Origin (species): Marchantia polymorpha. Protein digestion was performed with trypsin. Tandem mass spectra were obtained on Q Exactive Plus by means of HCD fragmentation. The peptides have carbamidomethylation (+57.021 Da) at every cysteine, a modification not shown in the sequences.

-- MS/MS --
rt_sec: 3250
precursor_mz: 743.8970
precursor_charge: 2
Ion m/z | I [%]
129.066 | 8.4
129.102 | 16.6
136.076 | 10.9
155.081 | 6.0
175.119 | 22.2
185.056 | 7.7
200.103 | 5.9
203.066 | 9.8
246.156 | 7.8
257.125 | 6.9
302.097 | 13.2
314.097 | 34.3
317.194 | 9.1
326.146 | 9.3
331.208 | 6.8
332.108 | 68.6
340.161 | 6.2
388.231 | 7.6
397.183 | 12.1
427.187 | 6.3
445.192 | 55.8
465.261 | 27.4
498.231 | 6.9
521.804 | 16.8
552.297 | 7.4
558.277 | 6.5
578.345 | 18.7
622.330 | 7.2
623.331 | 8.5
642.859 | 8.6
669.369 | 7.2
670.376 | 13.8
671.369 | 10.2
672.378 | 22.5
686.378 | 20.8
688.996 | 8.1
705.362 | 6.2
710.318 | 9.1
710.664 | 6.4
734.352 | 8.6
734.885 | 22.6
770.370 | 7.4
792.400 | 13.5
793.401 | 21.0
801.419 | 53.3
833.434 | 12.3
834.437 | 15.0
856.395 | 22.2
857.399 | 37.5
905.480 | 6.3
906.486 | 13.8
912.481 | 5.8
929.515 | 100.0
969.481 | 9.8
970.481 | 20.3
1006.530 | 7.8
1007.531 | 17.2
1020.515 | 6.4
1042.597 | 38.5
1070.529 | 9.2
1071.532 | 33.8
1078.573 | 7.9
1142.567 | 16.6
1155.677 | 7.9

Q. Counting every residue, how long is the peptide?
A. Residues: 13.

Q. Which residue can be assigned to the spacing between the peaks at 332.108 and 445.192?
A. A residue mass of 113.084, that of leucine or isoleucine (L/I), matches the observed gap of 113.084.

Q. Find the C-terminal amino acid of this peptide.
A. Arginine, i.e. R.

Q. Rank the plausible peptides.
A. DSELIKENNLGVR
ID confidence: 99%

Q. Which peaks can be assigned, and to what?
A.
175.119  y1+
331.208  y3+
672.378  y6+
801.419  y7+
929.515  y8+
465.261  y8++
1042.597  y9+
521.804  y9++
1155.677  y10+
578.345  y10++
203.066  b2+
332.108  b3+
445.192  b4+
558.277  b5+
912.481  y8-NH3+
185.056  b2-H2O+
314.097  b3-H2O+
734.885  precursor-H2O++

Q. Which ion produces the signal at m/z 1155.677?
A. The peak at m/z 1155.677 is y10+: the last 10 residues (LIKENNLGVR), charge 1+.